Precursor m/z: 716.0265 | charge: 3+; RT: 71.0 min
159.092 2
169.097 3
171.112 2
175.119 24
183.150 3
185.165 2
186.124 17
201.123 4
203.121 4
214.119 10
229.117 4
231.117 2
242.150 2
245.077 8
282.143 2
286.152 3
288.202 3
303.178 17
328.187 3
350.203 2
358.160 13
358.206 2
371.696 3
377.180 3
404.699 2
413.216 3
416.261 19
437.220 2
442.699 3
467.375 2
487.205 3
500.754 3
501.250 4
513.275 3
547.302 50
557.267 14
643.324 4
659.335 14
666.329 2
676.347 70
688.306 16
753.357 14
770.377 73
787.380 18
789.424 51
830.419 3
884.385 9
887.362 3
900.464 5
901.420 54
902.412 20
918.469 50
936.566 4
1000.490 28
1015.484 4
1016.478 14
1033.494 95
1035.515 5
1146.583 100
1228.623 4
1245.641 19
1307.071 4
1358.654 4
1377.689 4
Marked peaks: y(1)+ = 175.12, a(2)+ = 186.12, internal LD-CO = 201.12, internal MV-CO = 203.12, b(2)+ = 214.12, internal LD = 229.12, internal MV = 231.12, internal LQ = 242.15, internal DE = 245.08, y(2)-NH3+ = 286.15, y(2)+ = 303.18, internal VLD = 328.19, internal LDE = 358.16, b(7)-NH3++ = 377.18, y(3)+ = 416.26, b(8)-NH3++ = 442.70, internal DELE = 487.21, b(9)++ = 500.75, b(5)+ = 513.28, y(4)+ = 547.30, y(5)+ = 676.35, b(7)-NH3+ = 753.36, b(7)+ = 770.38, y(6)+ = 789.42, b(8)-NH3+ = 884.39, y(7)-H2O+ = 900.46, b(8)+ = 901.42, y(7)+ = 918.47, b(9)+ = 1000.49, y(8)-H2O+ = 1015.48, y(8)-NH3+ = 1016.48, y(8)+ = 1033.49, y(9)+ = 1146.58, y(10)+ = 1245.64
Shortlist:
1) NVKGNEQMVLDELEMLQR - 0.99
Mods: none | Calculated monoisotopic mass: 2145.0558 Da | Mass error: +0.9 ppm | Share of listed intensity explained: 83% | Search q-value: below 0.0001 | From protein: calcium/calmodulin-dependent protein kinase (SMACR_04619, A0A8S9A796) | Position in protein: 56-73 | Residues whose order the peaks leave open: N1-V2, K3-N5, E6-Q7

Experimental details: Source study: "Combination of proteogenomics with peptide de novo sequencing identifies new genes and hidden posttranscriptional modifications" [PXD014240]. This one is from Sordaria macrospora. Sample conditions: strain: R19027 (wild type); genotype: wild type; genome: PRJNA391581; material: mycelium; time: 7 days; medium: BMM liquid medium; method: trypsin digestion, pH 8. Enzymatic digestion was performed using trypsin.